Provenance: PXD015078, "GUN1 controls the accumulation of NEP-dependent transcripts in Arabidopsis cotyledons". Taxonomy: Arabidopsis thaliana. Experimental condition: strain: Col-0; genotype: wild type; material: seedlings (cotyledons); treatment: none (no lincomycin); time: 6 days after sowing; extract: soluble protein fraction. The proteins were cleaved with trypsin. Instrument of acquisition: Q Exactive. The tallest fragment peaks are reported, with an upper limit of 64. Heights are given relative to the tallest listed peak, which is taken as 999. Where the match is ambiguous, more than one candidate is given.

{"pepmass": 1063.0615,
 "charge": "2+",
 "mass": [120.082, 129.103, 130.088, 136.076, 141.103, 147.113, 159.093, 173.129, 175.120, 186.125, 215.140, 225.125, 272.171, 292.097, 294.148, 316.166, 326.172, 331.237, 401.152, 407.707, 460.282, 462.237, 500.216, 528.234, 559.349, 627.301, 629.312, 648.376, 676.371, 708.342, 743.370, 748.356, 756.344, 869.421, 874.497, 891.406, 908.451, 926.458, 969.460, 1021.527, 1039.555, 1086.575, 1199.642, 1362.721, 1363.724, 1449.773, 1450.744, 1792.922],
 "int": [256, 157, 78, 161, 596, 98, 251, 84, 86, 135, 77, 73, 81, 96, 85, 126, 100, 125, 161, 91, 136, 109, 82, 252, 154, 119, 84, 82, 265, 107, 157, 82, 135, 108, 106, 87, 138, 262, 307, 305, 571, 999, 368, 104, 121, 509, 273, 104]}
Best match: K(cam)FETLSYLPDLSDVELAK
Reliability: low
Next best: (cam)-KFETLSYLPDLSDVELAK [low]
Same sequence; the site is what is uncertain.
Observed mass: 2124.108 Da
Explained peaks (best match):
  147.113 y1
  331.237 y3
  460.282 y4
  559.349 y5
  874.497 y8
  1086.575 y10
  1199.642 y11
  1362.721 y12
  1449.773 y13
  1792.922 y16
  462.237 b3
  676.371 b5
  926.458 b7
  1039.555 b8
  129.103 y1-H2O
  130.088 y1-NH3
  316.166 b2-NH3
  908.451 b7-H2O
  1021.527 b8-H2O
  648.376 a5
  215.140 internal TL
  326.172 internal LPD
  528.234 internal PDLSD
  627.301 internal PDLSDV
  120.082 imm F
  136.076 imm Y
  1363.724 y12 13C